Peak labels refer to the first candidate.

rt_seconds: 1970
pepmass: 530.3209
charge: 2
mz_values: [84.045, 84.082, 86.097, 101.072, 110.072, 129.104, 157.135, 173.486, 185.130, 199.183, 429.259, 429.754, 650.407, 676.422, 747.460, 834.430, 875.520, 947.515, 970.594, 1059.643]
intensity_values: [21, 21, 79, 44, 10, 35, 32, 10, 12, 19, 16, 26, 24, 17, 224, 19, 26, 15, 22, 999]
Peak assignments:
650.407 y5+
747.460 y6+ +P
875.520 y7+ +Q
185.130 b2+ +AL
970.594 b8+
429.754 y7-NH3++
157.135 a2+
1059.643 parent+
84.045 Imm-Q-NH3
84.082 Imm-K-NH3
86.097 Imm-L/I
101.072 Imm-Q
Sequence: ALQPYIKRA (firm)
Mods: none
Chemical formula: C49H82N14O12
Mass error: +3.4 ppm
Cleavages seen: 4 of 8
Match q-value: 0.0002
Species: Homo sapiens
Precursor neutral mass: 1058.627 Da
Order not fixed by the main ion series: A1-L2, Y5-R8

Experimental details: Sample origin: Homo sapiens. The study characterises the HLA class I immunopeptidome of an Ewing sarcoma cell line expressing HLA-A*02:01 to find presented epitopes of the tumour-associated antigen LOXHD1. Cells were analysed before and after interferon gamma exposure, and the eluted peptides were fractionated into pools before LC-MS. Sample conditions: run type: fraction series; strain: SK-N-MC expressing HLA-A*02:01; material: cells; health: Ewing sarcoma; treatment: untreated; extract: HLA class I peptides (bb7.2 immunoprecipitation); fraction: 4. Protease treatment was omitted before the peptides were measured. These spectra were measured on Orbitrap Fusion.